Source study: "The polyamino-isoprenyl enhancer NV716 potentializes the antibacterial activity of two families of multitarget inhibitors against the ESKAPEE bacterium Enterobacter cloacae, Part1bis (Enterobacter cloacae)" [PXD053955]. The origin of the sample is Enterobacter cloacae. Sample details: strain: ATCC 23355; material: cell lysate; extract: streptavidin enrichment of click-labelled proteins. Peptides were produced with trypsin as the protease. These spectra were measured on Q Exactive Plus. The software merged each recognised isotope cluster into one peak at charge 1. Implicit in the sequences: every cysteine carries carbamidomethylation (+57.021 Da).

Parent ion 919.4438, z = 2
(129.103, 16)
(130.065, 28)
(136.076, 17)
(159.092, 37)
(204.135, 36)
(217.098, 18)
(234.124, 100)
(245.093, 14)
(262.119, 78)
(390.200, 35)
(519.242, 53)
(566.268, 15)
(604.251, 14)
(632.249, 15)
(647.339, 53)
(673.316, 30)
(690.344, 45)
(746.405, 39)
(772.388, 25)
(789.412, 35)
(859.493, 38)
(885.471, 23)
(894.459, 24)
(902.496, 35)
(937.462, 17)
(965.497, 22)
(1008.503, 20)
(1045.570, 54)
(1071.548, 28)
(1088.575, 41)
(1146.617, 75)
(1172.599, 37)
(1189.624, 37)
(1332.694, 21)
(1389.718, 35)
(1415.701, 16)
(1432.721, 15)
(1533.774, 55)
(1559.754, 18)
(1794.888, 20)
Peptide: NFGSGWTWLVK[Carbamyl]EADGK, 0.85; anything else, 0.15
Precursor error: -3.5 ppm; Order taken from the database: N1-F2, G3-S4, G5-W6, A13-D14, G15-K16
Ion assignments: 204.135 is y2, 390.200 is y4, 519.242 is y5, 690.344 is y6, 789.412 is y7, 902.496 is y8, 1088.575 is y9, 1189.624 is y10, 1432.721 is y12, 262.119 is b2, 129.103 is y1-H2O, 673.316 is y6-NH3, 772.388 is y7-NH3, 885.471 is y8-NH3, 1071.548 is y9-NH3, 1172.599 is y10-NH3, 1415.701 is y12-NH3, 1559.754 is y14-NH3, 245.093 is b2-NH3, 632.249 is b6-NH3, 234.124 is a2, 159.092 is immonium W